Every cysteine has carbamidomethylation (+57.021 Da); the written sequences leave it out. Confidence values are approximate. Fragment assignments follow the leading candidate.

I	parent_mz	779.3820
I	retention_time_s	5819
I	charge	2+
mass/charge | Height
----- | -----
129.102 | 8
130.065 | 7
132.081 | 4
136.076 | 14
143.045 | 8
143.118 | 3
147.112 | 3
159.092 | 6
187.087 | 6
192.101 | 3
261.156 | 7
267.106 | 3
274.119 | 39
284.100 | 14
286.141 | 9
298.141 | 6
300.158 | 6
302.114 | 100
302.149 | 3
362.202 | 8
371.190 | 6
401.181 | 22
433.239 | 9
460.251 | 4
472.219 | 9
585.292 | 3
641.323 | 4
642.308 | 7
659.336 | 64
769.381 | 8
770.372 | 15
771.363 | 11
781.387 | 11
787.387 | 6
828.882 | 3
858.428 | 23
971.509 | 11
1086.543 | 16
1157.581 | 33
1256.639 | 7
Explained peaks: -
Possible sequences: no confident match
Precursor neutral mass: 1556.749 Da

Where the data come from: Digest: trypsin. How were the spectra acquired? On Q Exactive HF, using HCD.